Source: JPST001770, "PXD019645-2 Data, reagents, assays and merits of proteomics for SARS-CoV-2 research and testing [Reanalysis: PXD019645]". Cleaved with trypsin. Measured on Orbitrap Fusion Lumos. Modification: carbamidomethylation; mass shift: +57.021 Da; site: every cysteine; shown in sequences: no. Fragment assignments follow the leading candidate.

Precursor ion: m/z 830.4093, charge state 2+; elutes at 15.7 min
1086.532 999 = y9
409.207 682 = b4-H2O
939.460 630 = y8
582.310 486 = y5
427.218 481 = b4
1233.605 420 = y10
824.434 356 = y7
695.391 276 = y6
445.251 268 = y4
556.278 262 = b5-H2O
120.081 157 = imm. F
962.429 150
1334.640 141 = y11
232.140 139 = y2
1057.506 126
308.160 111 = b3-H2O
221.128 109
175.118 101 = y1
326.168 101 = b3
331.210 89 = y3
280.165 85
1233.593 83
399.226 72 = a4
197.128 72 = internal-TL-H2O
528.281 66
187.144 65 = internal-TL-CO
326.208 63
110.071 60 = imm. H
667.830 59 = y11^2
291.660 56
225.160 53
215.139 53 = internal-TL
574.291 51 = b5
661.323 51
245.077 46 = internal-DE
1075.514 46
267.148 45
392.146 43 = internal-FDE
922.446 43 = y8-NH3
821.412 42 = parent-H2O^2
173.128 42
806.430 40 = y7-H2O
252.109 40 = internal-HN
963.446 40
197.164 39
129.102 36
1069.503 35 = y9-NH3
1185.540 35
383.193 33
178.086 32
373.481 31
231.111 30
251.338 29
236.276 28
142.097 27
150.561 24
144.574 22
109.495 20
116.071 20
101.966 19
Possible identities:
1. [-17.0265]-QTLTFFDELHNVGR: 99%
Mods: cyclisation to pyroglutamate on the N-terminus; Elemental formula: C75H110N20O23; Theoretical neutral mass: 1658.8053 Da; Precursor mass error: -0.7 ppm; Intensity explained: 82%; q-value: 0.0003; Observed mass: 1658.804 Da